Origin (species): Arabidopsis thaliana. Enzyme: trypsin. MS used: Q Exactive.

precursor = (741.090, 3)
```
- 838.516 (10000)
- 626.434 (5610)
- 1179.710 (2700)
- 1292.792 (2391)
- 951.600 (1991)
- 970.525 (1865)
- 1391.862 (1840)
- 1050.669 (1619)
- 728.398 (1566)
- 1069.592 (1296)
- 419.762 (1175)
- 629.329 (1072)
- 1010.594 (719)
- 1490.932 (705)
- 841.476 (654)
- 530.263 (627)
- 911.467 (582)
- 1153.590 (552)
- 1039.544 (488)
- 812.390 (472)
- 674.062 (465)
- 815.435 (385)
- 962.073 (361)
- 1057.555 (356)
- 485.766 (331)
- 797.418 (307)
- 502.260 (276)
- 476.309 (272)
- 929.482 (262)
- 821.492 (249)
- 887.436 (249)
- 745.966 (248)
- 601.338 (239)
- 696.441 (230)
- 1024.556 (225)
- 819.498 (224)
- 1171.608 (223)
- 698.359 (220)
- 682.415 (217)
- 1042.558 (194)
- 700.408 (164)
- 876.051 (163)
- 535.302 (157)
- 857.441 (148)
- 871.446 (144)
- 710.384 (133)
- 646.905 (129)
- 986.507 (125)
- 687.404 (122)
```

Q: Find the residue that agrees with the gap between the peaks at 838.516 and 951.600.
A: The peaks are 113.084 apart, matching leucine or isoleucine (L/I) with residue mass 113.084.

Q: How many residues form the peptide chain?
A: 21 residues.

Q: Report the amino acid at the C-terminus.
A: The residue is arginine (R).

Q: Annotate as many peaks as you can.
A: 626.434 [y5], 838.516 [y7 +PD], 419.762 [y7(2+)], 951.600 [y8 +I], 476.309 [y8(2+)], 1050.669 [y9 +V], 1179.710 [y10 +E], 1292.792 [y11 +I], 646.905 [y11(2+)], 1391.862 [y12 +V], 696.441 [y12(2+)], 1490.932 [y13 +V], 745.966 [y13(2+)], 819.498 [y14(2+) +F], 876.051 [y15(2+) +L], 962.073 [y17(2+) +GD], 1010.594 [y18(2+) +P], 929.482 [b10], 1042.558 [b11 +I], 1171.608 [b12 +E], 821.492 [y7-17], 812.390 [b9-18], 911.467 [b10-18], 1024.556 [b11-18], 1153.590 [b12-18], 530.263 [internal PGDLF], 629.329 [internal PGDLFV]

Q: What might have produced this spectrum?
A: GGSPGDLFVVIEVIPDPILKR (confident, 99%)